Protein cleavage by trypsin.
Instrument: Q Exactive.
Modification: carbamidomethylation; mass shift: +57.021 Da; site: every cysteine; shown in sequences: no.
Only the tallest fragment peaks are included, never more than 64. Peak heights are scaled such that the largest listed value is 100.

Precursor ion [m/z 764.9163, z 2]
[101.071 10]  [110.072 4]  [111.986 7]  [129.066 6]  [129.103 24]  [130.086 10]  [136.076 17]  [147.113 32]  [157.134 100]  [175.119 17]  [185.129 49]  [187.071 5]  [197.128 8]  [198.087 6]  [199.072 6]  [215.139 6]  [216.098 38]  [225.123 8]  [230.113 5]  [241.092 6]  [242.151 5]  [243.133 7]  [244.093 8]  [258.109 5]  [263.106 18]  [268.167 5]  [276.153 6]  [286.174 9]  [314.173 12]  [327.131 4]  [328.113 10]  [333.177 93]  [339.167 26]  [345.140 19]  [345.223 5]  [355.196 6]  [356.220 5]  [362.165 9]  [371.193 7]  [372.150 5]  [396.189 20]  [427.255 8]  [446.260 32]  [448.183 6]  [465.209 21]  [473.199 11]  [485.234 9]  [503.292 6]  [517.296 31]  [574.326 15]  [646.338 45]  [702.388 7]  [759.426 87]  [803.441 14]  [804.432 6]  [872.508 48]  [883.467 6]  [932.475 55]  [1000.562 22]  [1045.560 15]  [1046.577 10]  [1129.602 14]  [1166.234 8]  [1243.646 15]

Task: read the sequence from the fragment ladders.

At charge 2+, a precursor m/z of 764.9163 gives a neutral mass of 1527.818 Da.

Stepping through the y ions from the C-terminus, beginning from water plus a proton (19.018):
y1 147.113: +128.095 = K
y2 276.153: +129.040 = E
y3 333.177: +57.024 = G
y4 446.260: +113.083 = L/I
y5 517.296: +71.036 = A
y6 646.338: +129.042 = E
y7 759.426: +113.088 = L/I
y8 872.508: +113.082 = L/I
y9 1000.562: +128.054 = Q
y10 1129.602: +129.040 = E
y11 1243.646: +114.044 = N
Taking the last y ion from MH+ leaves 285.18 = a gap of unknown composition

Stepping through the b ions from the N-terminus, beginning from a proton (1.007):
b2 185.129: +184.122 = a gap (could be A + L/I, in either order)
b3 286.174: +101.045 = T

Together the steps give [184.122 Da]TNEQLLEALGEK, with each open stretch written as its mass. L is written for L/I.

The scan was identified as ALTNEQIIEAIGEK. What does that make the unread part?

- AL: calculated 184.121, observed 184.122
Calculated mass 1527.814 Da; observed 1527.818 Da.

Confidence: 99%
Peak labels:
imm. Q: 101.071
y1-H2O: 129.103
y1-NH3: 130.086
y1: 147.113
a2: 157.134
b2: 185.129
int GE: 187.071
int LT-H2O: 197.128
int TN-H2O: 198.087
int LT: 215.139
int TN: 216.098
int IE-H2O: 225.123
int EQ-CO: 230.113
int QI: 242.151
int IE: 243.133
int NE: 244.093
int EQ: 258.109
b3-H2O: 268.167
y2: 276.153
b3: 286.174
int TNE-H2O: 327.131
y3: 333.177
int TNE: 345.140
int EQI: 371.193
int NEQ: 372.150
int IIEA: 427.255
y4: 446.260
int TNEQ: 473.199
int NEQI: 485.234
y5: 517.296
y6: 646.338
y7: 759.426
y8: 872.508
y9: 1000.562
y10: 1129.602
y11: 1243.646